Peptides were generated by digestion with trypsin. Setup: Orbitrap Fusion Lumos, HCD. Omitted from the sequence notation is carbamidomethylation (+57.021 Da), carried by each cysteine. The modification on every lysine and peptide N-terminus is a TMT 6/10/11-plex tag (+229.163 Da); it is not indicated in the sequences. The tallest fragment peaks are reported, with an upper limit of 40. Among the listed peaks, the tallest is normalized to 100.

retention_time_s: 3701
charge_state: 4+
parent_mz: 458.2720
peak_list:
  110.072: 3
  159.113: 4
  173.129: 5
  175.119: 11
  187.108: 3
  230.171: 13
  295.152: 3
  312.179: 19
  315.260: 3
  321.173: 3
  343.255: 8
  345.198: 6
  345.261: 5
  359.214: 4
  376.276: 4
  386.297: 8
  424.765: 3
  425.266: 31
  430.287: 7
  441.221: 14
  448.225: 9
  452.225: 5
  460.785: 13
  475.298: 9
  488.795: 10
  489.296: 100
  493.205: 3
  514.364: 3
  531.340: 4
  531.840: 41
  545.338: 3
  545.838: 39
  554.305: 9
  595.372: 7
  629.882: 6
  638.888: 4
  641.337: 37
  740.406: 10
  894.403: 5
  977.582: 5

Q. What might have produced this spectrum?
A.
1) KFDAGIVSLEHR | 99%

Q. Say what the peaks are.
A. Imm-H at 110.072, int(VS-CO) at 159.113, y1 at 175.119, int(VS) at 187.108, whole tag at 230.171, y2-NH3 at 295.152, y2 at 312.179, y5^2 at 321.173, b3^2 at 425.266, y3 at 441.221, b4^2 at 460.785, b5^2 at 489.296, b6^2 at 545.838, y4 at 554.305, b7^2 at 595.372, b8-H2O^2 at 629.882, b8^2 at 638.888, y5 at 641.337, y6 at 740.406, b5 at 977.582

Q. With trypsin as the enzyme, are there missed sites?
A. 1 skipped, after K1.